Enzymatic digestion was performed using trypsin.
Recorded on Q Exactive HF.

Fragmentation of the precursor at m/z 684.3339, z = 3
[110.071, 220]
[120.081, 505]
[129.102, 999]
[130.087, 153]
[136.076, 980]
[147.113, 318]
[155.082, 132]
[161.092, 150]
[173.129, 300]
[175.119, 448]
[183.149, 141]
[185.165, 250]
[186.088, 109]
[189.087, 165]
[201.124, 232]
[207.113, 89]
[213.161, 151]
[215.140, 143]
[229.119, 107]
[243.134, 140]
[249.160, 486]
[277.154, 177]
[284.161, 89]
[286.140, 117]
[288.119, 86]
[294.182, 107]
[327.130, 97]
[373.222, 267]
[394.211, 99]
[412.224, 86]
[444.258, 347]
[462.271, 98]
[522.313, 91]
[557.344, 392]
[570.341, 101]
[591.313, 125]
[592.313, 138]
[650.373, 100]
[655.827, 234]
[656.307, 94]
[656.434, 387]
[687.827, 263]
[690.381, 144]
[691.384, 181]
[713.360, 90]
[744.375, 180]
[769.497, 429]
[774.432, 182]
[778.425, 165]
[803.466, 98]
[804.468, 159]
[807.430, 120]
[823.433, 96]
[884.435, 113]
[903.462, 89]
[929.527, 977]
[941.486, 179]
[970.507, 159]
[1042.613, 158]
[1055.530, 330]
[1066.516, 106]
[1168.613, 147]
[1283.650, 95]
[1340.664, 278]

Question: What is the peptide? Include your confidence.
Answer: IYADTFGDINYQEFAKR
Conf.: confident
Lower-ranked matches: none

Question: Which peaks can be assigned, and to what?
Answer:
175.119 y1
778.425 y6
941.486 y7
1055.530 y8
1168.613 y9
1283.650 y10
1340.664 y11
744.375 y12++
277.154 b2
249.160 a2
286.140 int GDI
288.119 int ADT
120.081 F immonium
136.076 Y immonium

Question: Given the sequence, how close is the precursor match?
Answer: Using the theoretical m/z of 684.3338, one obtains an error of +0.1 ppm.

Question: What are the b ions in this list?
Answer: b2.

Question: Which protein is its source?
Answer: 116 kDa U5 small nuclear ribonucleoprotein component (EFTUD2, Q15029), residues 326 to 342.

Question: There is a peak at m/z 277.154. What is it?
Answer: m/z 277.154 is due to b2, that is, the first 2 residues (IY), charge 1+.